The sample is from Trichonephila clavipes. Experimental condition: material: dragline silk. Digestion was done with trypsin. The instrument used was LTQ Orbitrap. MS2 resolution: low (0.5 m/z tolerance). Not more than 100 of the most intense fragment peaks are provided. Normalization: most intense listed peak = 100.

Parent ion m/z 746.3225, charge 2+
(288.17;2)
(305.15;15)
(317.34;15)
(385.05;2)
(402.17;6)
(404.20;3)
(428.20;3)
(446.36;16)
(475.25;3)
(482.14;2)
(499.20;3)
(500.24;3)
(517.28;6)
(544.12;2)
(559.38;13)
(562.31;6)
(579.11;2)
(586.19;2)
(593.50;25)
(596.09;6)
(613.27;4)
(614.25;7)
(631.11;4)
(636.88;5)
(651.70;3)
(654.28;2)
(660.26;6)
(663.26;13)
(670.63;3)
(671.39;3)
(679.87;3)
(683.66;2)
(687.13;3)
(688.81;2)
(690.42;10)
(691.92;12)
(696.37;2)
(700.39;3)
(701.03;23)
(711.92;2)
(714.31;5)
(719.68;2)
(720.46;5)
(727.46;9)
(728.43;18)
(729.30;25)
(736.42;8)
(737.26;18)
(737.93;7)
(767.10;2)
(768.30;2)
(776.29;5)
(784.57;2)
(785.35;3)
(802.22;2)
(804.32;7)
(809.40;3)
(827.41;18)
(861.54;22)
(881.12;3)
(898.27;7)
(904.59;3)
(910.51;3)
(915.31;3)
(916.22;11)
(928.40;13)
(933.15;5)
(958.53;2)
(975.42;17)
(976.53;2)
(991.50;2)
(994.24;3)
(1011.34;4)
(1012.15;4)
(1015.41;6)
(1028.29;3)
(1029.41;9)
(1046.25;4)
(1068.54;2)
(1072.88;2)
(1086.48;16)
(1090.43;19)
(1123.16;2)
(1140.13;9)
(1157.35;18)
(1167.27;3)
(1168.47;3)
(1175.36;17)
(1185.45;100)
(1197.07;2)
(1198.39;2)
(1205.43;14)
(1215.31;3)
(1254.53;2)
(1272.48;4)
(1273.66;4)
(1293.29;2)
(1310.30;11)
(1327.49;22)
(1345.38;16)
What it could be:
* DGNDDNGNMLEGLK (99%)
PTMs: none; Calculated monoisotopic mass: 1490.6307 Da; Explained intensity: 38%; Source protein: Spider silk-constituting element SpiCE-NMi1 (SpiCE-NMi1, A0A8X6WI55); Species: Trichonephila clavipes; Neutral mass: 1490.630 Da
Interpreted peaks: 1327.49 b13-H2O; 861.54 y8; 1090.43 y10; 737.26 prec-H2O++; 1157.35 b11-H2O; 975.42 y9; 1175.36 b11; 446.36 y4; 1345.38 b13; 317.34 y3; 1205.43 y11; 559.38 y5; 916.22 b9-NH3; 690.42 y6; 1029.41 b10-NH3; 804.32 y7; 614.25 b6-NH3; 517.28 b5; 402.17 b4; 933.15 b9; 631.11 b6; 1046.25 b10; 613.27 b6-H2O; 499.20 b5-H2O; 1028.29 b10-H2O; 1215.31 b12-NH3; 915.31 b9-H2O; 428.20 y4-H2O; 385.05 b4-NH3; 802.22 b8; 976.53 y9 isotope